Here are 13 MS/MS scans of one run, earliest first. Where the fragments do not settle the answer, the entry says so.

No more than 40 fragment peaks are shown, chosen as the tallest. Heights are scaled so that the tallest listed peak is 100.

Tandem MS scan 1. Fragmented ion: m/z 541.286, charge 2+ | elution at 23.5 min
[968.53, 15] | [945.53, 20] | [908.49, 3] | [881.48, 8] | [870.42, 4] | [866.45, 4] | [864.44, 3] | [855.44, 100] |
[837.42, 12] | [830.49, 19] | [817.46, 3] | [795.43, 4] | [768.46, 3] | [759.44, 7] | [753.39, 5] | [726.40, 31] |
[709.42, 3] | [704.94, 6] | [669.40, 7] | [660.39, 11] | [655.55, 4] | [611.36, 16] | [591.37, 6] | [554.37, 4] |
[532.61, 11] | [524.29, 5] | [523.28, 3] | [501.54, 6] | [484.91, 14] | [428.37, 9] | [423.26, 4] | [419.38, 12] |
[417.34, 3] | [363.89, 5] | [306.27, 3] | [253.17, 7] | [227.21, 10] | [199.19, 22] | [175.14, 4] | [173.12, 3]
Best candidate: IIEN(deam)GHLER
Assignment confidence: 0.99
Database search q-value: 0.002
Residues whose order the peaks leave open: L7-E8
Assignments:
| m/z | ion |
|---|---|
| 175.14 | y1 |
| 417.34 | y3 |
| 554.37 | y4 |
| 611.36 | y5 |
| 306.27 | y5^2 |
| 726.40 | y6 |
| 363.89 | y6^2 |
| 855.44 | y7 |
| 428.37 | y7^2 |
| 968.53 | y8 |
| 484.91 | y8^2 |
| 227.21 | b2 |
| 709.42 | y6-NH3 |
| 837.42 | y7-H2O |
| 419.38 | y7-H2O^2 |
| 199.19 | a2 |
| 532.61 | parent-H2O^2 |

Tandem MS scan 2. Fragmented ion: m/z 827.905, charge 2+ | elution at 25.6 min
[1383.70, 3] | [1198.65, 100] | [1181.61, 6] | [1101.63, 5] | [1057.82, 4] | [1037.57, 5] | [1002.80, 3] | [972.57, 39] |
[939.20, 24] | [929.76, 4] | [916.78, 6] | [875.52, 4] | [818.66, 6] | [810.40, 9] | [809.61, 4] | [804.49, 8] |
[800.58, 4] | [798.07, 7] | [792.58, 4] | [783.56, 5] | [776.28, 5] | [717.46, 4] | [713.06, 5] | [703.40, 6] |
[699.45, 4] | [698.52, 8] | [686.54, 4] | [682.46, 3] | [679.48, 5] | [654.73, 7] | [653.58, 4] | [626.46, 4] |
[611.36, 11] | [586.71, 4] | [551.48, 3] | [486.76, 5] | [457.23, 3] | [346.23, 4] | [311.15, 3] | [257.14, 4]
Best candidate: EAAGQPEPATATIE(cam)GR
Assignment confidence: 0.35
Assignments:
| m/z | ion |
|---|---|
| 703.40 | y6 |
| 804.49 | y7 |
| 875.52 | y8 |
| 972.57 | y9 |
| 486.76 | y9^2 |
| 1101.63 | y10 |
| 551.48 | y10^2 |
| 1198.65 | y11 |
| 1383.70 | y13 |
| 457.23 | b5 |
| 1181.61 | y11-NH3 |
| 311.15 | b4-H2O |

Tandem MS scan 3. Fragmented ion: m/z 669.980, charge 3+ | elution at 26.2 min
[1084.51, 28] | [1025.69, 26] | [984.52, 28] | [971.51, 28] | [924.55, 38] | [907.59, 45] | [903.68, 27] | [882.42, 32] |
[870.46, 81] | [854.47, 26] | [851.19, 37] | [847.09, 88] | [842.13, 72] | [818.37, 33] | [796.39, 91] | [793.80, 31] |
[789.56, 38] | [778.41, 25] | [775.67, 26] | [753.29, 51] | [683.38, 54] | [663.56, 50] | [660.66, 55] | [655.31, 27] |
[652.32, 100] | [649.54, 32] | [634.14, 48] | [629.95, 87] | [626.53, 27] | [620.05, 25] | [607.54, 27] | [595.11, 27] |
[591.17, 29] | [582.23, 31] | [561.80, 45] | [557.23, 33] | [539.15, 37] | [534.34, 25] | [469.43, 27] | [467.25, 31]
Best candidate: H(cam)DLQSDETTKLTDYER
Assignment confidence: 0.40
Not ruled out: (cam)-HDLQSDETTKLTDYER [0.25]; HD(cam)LQSDETTKLTDYER [0.05]
Assignments for the first candidate:
| m/z | ion |
|---|---|
| 467.25 | y3 |
| 582.23 | y4 |
| 683.38 | y5 |
| 796.39 | y6 |
| 924.55 | y7 |
| 1025.69 | y8 |
| 793.80 | y13^2 |
| 907.59 | y15^2 |
| 753.29 | b6 |
| 882.42 | b7 |
| 1084.51 | b9 |
| 663.56 | b11^2 |
| 778.41 | y6-H2O |
| 854.47 | a7 |

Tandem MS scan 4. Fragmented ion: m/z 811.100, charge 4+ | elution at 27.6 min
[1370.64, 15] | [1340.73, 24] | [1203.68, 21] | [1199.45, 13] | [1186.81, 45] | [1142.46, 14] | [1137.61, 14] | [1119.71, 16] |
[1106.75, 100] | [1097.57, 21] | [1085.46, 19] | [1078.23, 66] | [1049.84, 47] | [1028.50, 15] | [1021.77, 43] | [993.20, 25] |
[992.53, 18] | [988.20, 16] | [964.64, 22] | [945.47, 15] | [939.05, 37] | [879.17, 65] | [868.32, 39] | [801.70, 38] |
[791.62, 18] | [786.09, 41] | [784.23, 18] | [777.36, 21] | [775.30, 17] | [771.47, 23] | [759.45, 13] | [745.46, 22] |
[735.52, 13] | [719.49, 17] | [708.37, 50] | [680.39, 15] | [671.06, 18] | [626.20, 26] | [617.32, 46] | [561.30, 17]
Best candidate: SRDDSFC(cam)C(cam)GGGGGGLWTEHEETVKPSEER via the M+2 peak
Assignment confidence: 0.99
Residues whose order the peaks leave open: S1-S5, T22-V23, P25-R29
Assignments:
| m/z | ion |
|---|---|
| 617.32 | y5 |
| 745.46 | y6 |
| 945.47 | y8 |
| 1203.68 | y10 |
| 1340.73 | y11 |
| 671.06 | y11^2 |
| 735.52 | y12^2 |
| 786.09 | y13^2 |
| 879.17 | y14^2 |
| 992.53 | y17^2 |
| 1049.84 | y19^2 |
| 1078.23 | y20^2 |
| 1106.75 | y21^2 |
| 1186.81 | y22^2 |
| 791.62 | y22^3 |
| 561.30 | b5 |
| 708.37 | b6 |
| 868.32 | b7 |
| 1028.50 | b8 |
| 1085.46 | b9 |
| 1142.46 | b10 |
| 1199.45 | b11 |
| 1370.64 | b14 |
| 1097.57 | y21-H2O^2 |
| 680.39 | a6 |

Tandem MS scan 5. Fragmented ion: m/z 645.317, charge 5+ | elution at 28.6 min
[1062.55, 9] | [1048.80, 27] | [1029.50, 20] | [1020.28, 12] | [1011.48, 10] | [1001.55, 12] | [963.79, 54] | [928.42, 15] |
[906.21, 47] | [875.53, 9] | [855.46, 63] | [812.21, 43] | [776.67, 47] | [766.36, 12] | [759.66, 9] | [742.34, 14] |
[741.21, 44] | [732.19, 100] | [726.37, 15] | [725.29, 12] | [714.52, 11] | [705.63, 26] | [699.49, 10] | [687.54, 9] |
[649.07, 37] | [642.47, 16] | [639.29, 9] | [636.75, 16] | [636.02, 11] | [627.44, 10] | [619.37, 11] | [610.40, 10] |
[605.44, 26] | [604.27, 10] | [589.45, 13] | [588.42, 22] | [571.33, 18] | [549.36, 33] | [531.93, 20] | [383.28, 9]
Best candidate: ASEPTRGDNTPGLDTSAAALGHERPDVPAYR via the M+1 peak
Assignment confidence: 0.99
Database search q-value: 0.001
Residues whose order the peaks leave open: A1-R6, D8-N9, L13-D14, L20-D26, V27-R31
Assignments:
| m/z | ion |
|---|---|
| 605.44 | y5 |
| 705.63 | y12^2 |
| 741.21 | y13^2 |
| 776.67 | y14^2 |
| 812.21 | y15^2 |
| 855.46 | y16^2 |
| 906.21 | y17^2 |
| 1020.28 | y19^2 |
| 1048.80 | y20^2 |
| 732.19 | y21^3 |
| 642.47 | b6 |
| 699.49 | b7 |
| 928.42 | b9 |
| 1029.50 | b10 |
| 588.42 | y5-NH3 |
| 1001.55 | a10 |
| 649.07 | b13^2 or y11^2 |
| 963.79 | y18^2 or b20^2 |

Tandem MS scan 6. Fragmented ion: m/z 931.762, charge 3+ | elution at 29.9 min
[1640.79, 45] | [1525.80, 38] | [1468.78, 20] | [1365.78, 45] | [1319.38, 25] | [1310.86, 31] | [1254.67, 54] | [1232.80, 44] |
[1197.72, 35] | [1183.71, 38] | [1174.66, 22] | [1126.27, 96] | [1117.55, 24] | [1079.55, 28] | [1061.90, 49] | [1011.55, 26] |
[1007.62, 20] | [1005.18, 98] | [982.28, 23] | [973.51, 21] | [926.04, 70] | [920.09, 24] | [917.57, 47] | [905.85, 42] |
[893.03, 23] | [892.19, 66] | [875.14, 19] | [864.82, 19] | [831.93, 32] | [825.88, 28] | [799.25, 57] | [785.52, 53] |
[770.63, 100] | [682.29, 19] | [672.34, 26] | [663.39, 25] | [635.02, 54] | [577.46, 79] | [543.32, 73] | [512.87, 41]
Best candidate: ATRVDELPEADGVDD(cam)EGREYWTGR
Assignment confidence: 0.35
Not ruled out: ATRVDELPEADGVD(cam)DEGREYWTGR [0.15]; ATRVDELPEAD(cam)GVDDEGREYWTGR [0.15]
Assignments for the first candidate:
| m/z | ion |
|---|---|
| 682.29 | y5 |
| 512.87 | y8^2 |
| 577.46 | y9^2 |
| 663.39 | y10^2 |
| 770.63 | y12^2 |
| 799.25 | y13^2 |
| 892.19 | y15^2 |
| 1005.18 | y17^2 |
| 1061.90 | y18^2 |
| 1126.27 | y19^2 |
| 1183.71 | y20^2 |
| 543.32 | b5 |
| 672.34 | b6 |
| 785.52 | b7 |
| 1011.55 | b9 |
| 1197.72 | b11 |
| 1254.67 | b12 |
| 1468.78 | b14 |
| 1640.79 | b15 |
| 1007.62 | y8-NH3 |
| 1174.66 | y20-H2O^2 |
| 926.04 | parent-H2O^3 |

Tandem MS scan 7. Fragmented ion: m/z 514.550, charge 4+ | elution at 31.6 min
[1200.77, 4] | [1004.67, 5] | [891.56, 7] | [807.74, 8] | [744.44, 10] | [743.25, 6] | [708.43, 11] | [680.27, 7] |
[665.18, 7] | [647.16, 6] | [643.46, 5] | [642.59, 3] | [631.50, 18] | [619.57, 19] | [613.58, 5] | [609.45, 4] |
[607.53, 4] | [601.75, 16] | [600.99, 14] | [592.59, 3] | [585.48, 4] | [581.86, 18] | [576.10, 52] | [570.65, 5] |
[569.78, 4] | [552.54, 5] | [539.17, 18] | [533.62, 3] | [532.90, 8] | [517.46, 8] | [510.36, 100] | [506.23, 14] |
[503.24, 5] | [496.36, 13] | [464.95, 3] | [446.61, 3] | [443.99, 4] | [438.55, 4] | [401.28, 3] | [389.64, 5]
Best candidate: QALREGVKPALFINKVDR via the M+1 peak
Assignment confidence: 0.35
Not ruled out: Q(deam)ALREGVKPALFINKVDR [0.05]
Assignments for the first candidate:
| m/z | ion |
|---|---|
| 517.46 | y4 |
| 631.50 | y5 |
| 744.44 | y6 |
| 891.56 | y7 |
| 1004.67 | y8 |

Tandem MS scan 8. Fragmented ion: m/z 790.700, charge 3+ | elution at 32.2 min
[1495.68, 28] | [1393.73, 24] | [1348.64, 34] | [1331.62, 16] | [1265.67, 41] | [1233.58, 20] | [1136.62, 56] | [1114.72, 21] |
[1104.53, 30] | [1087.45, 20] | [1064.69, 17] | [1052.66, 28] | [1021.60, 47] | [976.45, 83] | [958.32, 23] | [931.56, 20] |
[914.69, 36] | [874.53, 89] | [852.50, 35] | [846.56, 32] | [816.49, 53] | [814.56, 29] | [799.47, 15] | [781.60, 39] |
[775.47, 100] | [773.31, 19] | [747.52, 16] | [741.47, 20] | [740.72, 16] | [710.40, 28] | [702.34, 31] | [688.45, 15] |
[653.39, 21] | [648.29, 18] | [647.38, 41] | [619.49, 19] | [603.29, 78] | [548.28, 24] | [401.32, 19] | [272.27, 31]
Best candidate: RIDYVQVFDEQC(cam)NVSDEPR via the M+1 peak
Assignment confidence: 0.99
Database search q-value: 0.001
Residues whose order the peaks leave open: R1-Y4, S15-D16, P18-R19
Assignments:
| m/z | ion |
|---|---|
| 272.27 | y2 |
| 401.32 | y3 |
| 603.29 | y5 |
| 702.34 | y6 |
| 816.49 | y7 |
| 976.45 | y8 |
| 1104.53 | y9 |
| 1233.58 | y10 |
| 1348.64 | y11 |
| 1495.68 | y12 |
| 548.28 | b4 |
| 647.38 | b5 |
| 775.47 | b6 |
| 874.53 | b7 |
| 1021.60 | b8 |
| 1136.62 | b9 |
| 1265.67 | b10 |
| 1393.73 | b11 |
| 799.47 | y7-NH3 |
| 1087.45 | y9-NH3 |
| 1331.62 | y11-NH3 |
| 688.45 | b11-H2O^2 |
| 619.49 | a5 |
| 747.52 | a6 |
| 846.56 | a7 |
| 648.29 | b5 isotope |

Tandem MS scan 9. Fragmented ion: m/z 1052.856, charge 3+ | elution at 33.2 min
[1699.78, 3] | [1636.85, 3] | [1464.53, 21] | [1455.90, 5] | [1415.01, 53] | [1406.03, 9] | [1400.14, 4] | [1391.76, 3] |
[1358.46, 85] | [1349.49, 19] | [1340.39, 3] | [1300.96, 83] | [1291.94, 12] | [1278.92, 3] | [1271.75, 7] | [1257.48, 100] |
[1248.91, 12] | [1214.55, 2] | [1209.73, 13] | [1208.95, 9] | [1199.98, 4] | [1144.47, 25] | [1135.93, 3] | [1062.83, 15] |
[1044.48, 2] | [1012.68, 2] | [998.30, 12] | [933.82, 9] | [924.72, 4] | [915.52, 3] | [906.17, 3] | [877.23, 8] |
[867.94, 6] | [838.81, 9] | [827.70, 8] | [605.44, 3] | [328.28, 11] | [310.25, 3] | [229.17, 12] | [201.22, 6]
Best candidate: EVVLDSPEYEEIVSKN(deam)DREAALYETTR
Assignment confidence: 0.65
Not ruled out: EVVLDSPEYEEIVSKNDREAALYETTR via the M+1 peak [0.25]
Assignments for the first candidate:
| m/z | ion |
|---|---|
| 924.72 | y8 |
| 1209.73 | y10 |
| 605.44 | y10^2 |
| 933.82 | y16^2 |
| 998.30 | y17^2 |
| 1062.83 | y18^2 |
| 1208.95 | y20^2 |
| 1257.48 | y21^2 |
| 838.81 | y21^3 |
| 1300.96 | y22^2 |
| 867.94 | y22^3 |
| 1358.46 | y23^2 |
| 906.17 | y23^3 |
| 1415.01 | y24^2 |
| 1464.53 | y25^2 |
| 229.17 | b2 |
| 328.28 | b3 |
| 1636.85 | y14-H2O |
| 1248.91 | y21-H2O^2 |
| 1455.90 | y25-H2O^2 |
| 310.25 | b3-H2O |
| 1699.78 | b15-H2O |
| 201.22 | a2 |
| 1144.47 | y19^2 or b20-NH3^2 |

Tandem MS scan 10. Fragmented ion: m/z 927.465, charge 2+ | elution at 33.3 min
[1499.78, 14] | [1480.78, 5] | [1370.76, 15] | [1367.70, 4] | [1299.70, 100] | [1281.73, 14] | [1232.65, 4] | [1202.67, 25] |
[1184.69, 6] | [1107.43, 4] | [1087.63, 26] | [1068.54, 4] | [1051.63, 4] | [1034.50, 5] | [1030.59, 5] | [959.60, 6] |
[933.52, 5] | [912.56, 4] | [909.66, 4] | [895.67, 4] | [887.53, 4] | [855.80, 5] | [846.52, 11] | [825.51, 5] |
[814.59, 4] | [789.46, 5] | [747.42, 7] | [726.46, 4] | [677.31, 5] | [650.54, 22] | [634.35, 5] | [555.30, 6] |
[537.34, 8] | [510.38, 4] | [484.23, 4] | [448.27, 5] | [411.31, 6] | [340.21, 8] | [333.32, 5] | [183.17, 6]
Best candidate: GSPIEAPN(deam)GAIVLADDTGR
Assignment confidence: 0.99
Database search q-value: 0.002
Residues whose order the peaks leave open: G1-I4, L13-D15, T17-R19
Assignments:
| m/z | ion |
|---|---|
| 333.32 | y3 |
| 448.27 | y4 |
| 747.42 | y7 |
| 846.52 | y8 |
| 959.60 | y9 |
| 1030.59 | y10 |
| 1087.63 | y11 |
| 1202.67 | y12 |
| 1299.70 | y13 |
| 650.54 | y13^2 |
| 1370.76 | y14 |
| 1499.78 | y15 |
| 484.23 | b5 |
| 555.30 | b6 |
| 895.67 | b10 |
| 1184.69 | y12-H2O |
| 1281.73 | y13-H2O |
| 537.34 | b6-H2O |

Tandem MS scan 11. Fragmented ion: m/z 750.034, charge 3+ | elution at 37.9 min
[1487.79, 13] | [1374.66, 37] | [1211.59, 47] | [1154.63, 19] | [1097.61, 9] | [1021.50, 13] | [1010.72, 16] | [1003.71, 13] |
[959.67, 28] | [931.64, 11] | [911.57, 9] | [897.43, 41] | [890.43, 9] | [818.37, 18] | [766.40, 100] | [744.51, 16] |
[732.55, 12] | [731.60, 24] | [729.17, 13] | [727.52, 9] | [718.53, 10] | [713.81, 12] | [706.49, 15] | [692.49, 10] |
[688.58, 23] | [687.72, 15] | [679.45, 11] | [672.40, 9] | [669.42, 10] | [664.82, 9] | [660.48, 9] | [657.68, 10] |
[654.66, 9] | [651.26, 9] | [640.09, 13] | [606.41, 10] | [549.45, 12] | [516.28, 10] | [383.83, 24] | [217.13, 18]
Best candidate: TDLPSVFLYGGSIMPGQHDGR via the M+1 peak
Assignment confidence: 0.99
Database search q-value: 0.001
Residues whose order the peaks leave open: T1-D2, P4-F7, S12-I13, G16-R21
Assignments:
| m/z | ion |
|---|---|
| 669.42 | y6 |
| 766.40 | y7 |
| 383.83 | y7^2 |
| 897.43 | y8 |
| 1097.61 | y10 |
| 549.45 | y10^2 |
| 1154.63 | y11 |
| 1211.59 | y12 |
| 606.41 | y12^2 |
| 1374.66 | y13 |
| 687.72 | y13^2 |
| 1487.79 | y14 |
| 744.51 | y14^2 |
| 959.67 | y18^2 |
| 640.09 | y18^3 |
| 217.13 | b2 |
| 651.26 | y6-H2O |
| 818.37 | b16^2 or y15^2 |

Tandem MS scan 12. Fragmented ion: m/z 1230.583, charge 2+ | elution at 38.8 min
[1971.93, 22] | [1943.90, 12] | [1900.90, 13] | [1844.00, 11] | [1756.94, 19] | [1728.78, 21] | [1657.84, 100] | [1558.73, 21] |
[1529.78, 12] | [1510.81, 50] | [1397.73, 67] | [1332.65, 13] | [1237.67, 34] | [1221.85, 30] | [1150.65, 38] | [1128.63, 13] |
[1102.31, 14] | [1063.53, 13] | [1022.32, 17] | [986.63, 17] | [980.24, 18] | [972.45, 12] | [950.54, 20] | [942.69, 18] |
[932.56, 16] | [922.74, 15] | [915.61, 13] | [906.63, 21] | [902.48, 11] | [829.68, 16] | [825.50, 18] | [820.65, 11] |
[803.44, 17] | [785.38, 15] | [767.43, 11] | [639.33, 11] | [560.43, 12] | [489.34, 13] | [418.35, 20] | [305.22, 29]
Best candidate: SGIEDDSVFLC(cam)SPEVATAAAITGK and a sodium ion in place of a proton (+21.982 Da), position not fixed by the fragments
Assignment confidence: 0.90
Assignments:
| m/z | ion |
|---|---|
| 305.22 | y3 |
| 418.35 | y4 |
| 489.34 | y5 |
| 560.43 | y6 |
| 902.48 | y10 |
| 1150.65 | y12 |
| 1237.67 | y13 |
| 1397.73 | y14 |
| 1510.81 | y15 |
| 1657.84 | y16 |
| 829.68 | y16^2 |
| 1756.94 | y17 |
| 1844.00 | y18 |
| 922.74 | y18^2 |
| 980.24 | y19^2 |
| 1102.31 | y21^2 |
| 950.54 | b9 |
| 1063.53 | b10 |
| 1558.73 | b14 |
| 1728.78 | b16 |
| 1900.90 | b18 |
| 1971.93 | b19 |
| 820.65 | y16-H2O^2 |
| 785.38 | b8-H2O |
| 932.56 | b9-H2O |
| 1943.90 | a19 |
| 803.44 | b8 or y9 |
| 1221.85 | parent-H2O^2 |

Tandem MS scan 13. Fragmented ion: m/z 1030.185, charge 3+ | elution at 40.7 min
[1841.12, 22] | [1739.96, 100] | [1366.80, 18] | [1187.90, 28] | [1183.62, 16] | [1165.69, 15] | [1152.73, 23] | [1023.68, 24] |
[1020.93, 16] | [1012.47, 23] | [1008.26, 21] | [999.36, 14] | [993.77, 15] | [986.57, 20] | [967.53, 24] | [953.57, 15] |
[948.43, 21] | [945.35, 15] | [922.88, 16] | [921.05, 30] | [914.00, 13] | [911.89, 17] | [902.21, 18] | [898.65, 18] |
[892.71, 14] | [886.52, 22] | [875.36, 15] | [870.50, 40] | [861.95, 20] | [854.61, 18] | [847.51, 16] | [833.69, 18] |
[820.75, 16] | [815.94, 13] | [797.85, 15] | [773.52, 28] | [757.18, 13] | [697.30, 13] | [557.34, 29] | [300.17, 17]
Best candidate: DAIAGSTVSSVEMTPFESIE(me)HISEPVITK
Assignment confidence: 0.30
Not ruled out: DAIAGSTVSSVEMTPFE(me)SIEHISEPVITK [0.05]
Assignments for the first candidate:
| m/z | ion |
|---|---|
| 557.34 | y5 |
| 773.52 | y7 |
| 886.52 | y8 |
| 1023.68 | y9 |
| 1366.80 | y12 |
| 1739.96 | y15 |
| 870.50 | y15^2 |
| 1841.12 | y16 |
| 921.05 | y16^2 |
| 986.57 | y17^2 |
| 1187.90 | y21^2 |
| 300.17 | b3 |
| 797.85 | b16^2 |
| 697.30 | b8-H2O |

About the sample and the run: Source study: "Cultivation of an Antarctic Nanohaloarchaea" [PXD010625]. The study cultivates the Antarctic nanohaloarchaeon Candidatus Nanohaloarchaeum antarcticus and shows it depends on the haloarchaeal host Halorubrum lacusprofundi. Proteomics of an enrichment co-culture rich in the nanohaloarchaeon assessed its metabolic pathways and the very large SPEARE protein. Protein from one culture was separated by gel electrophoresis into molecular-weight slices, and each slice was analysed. Conditions of this sample: run type: fraction series; organism: Candidatus Nanohaloarchaeum antarcticus with Halorubrum lacusprofundi (enrichment co-culture); material: cells (whole cell protein extract); extract: SDS-PAGE gel slice, in-gel trypsin digest; fraction: gel slice 95-175 kDa. The protease used was trypsin. Analysis was carried out on Orbitrap Fusion Lumos. Fragment masses are of low resolution, good to about 0.5 m/z.